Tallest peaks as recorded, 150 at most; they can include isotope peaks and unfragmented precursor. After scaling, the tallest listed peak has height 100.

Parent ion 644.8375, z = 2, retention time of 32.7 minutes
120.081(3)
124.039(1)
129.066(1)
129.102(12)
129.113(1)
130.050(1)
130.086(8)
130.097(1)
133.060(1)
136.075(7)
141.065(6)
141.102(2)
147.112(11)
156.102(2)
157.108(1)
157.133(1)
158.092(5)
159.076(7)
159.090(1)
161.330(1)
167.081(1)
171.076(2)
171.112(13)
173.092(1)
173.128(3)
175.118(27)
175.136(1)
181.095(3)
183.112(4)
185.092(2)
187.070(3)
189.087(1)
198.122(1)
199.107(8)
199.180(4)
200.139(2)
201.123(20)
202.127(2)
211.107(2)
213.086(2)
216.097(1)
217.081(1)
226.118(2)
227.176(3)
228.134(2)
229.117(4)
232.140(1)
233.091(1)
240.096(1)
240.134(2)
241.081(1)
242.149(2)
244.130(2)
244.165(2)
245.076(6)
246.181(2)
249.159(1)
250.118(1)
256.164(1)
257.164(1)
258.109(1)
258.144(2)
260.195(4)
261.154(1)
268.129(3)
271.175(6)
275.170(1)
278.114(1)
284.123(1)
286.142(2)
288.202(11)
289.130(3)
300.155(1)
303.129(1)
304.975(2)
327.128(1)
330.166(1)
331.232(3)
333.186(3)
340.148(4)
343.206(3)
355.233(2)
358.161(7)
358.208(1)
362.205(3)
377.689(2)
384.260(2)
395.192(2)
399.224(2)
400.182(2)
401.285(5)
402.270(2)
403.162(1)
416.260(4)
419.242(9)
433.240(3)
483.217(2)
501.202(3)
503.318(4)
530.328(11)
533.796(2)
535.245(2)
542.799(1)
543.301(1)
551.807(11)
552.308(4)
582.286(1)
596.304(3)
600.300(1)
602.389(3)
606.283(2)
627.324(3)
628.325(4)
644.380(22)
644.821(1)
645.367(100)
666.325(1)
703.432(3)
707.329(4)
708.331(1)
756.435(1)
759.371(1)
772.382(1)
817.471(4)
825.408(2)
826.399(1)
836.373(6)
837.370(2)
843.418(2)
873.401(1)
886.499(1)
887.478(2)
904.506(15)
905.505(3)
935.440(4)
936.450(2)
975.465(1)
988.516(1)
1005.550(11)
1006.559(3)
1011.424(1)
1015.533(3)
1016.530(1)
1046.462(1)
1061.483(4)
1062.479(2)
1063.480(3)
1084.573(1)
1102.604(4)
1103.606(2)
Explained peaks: y1 +K at 147.112; y2 +I at 260.195; y3 +A at 331.232; y4 +A at 402.270; y5 +T at 503.318; y6 +V at 602.389; y7 +T at 703.432; y8 +N at 817.471; y9 +S at 904.506; y10 +T at 1005.550; y11 +P at 1102.604; y11^2 at 551.807; b2 +GE at 187.070; b3 +P at 284.123; y1-H2O at 129.102; y1-NH3 at 130.086; y4-H2O at 384.260; y9-H2O at 886.499; y9-NH3 at 887.478; y11-H2O^2 at 542.799; a2 at 159.076; internal TAA-H2O at 226.118; internal TAA at 244.130; internal AAI at 256.164; internal TSN at 303.129; internal PTSN at 400.182; internal PTSNTV at 600.300; y11-H2O^2 M+1 at 543.301; y11^2 M+1 at 552.308; y9 M+1 at 905.505; y10 M+1 at 1006.559; y11 M+1 at 1103.606
Interpretation: GEPTSNTVTAAIK (99%)
Elemental formula: C54H93N15O21
Theoretical neutral mass: 1287.6670 Da
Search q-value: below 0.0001
Observed mass: 1287.660 Da

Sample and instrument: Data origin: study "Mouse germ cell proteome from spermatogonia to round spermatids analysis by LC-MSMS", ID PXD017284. The sample originates from Mus musculus. Experimental condition: material: male germ cells; fraction: fraction 1. Enzyme used for proteolysis: trypsin. For these measurements the instrument was Q Exactive HF and fragmentation was done by HCD.